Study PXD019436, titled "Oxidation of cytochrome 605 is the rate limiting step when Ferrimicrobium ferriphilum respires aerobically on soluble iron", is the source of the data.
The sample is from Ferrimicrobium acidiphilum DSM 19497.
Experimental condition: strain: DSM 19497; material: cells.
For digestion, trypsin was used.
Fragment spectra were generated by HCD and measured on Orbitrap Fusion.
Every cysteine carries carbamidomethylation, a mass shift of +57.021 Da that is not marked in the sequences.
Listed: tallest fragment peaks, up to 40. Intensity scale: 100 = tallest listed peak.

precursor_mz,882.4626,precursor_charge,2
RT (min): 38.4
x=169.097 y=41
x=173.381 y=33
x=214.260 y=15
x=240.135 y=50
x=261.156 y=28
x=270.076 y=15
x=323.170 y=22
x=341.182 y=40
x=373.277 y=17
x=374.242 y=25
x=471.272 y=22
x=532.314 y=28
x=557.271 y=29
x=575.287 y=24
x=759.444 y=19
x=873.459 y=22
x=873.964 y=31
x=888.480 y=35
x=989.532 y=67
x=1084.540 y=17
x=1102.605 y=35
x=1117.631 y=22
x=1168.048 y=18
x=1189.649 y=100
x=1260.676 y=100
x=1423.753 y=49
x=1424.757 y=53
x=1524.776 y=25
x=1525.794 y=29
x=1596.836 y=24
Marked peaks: y(2) at 261.156; y(3) at 374.242; y(5) at 532.314; y(7) at 759.444; y(8) at 888.480; y(9) at 989.532; y(10) at 1102.605; y(11) at 1189.649; y(12) at 1260.676; y(13) at 1423.753; y(14) at 1524.776; b(2) at 169.097; b(3) at 240.135; b(4) at 341.182; b(6) at 575.287; b(4)-H2O at 323.170; b(6)-H2O at 557.271; parent-H2O++ at 873.459; parent-NH3++ at 873.964; y(13) iso1 at 1424.757
Suggested sequence: PAATYASLTENLSALNK 0.99
Chemical formula: C77H126N20O27
Calculated monoisotopic mass: 1762.9101 Da
Protein: Lipoprotein (FEAC_17750, A0A0D8FT10)